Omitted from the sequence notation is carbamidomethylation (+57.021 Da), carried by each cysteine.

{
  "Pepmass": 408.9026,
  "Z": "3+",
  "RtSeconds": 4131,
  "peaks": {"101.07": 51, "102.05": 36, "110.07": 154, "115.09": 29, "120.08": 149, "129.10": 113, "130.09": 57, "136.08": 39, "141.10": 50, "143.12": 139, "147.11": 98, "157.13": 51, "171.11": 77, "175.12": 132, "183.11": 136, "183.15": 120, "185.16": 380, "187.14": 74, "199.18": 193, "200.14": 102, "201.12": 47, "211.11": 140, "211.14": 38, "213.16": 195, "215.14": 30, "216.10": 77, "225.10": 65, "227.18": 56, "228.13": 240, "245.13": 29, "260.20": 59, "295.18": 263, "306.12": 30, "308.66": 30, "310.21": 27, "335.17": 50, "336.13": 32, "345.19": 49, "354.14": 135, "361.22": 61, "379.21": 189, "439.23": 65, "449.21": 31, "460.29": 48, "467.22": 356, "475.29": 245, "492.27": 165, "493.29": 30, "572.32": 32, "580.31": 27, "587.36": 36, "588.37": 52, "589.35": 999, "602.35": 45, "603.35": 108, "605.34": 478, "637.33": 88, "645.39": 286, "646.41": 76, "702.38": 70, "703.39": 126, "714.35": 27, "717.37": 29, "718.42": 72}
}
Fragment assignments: y1 147.11; y2 260.20; y4 475.29; y5 588.37; y6 645.39; b2 225.10; b3 354.14; b4 467.22; b5 580.31; b6 637.33; y1-H2O 129.10; y1-NH3 130.09; b3-H2O 336.13; b4-H2O 449.21; a4 439.23; Q immonium 101.07; E immonium 102.05; H immonium 110.07
Best candidate: HSELLGLSQIK
Posterior probability: 99%
Mods: none
Theoretical neutral mass: 1223.6874 Da
Precursor error: -1.2 ppm
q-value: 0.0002
Neutral mass: 1223.686 Da

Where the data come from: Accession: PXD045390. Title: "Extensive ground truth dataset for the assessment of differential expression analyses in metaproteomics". Digestion protease: trypsin. MS/MS on Orbitrap Exploris 480, fragmentation by HCD.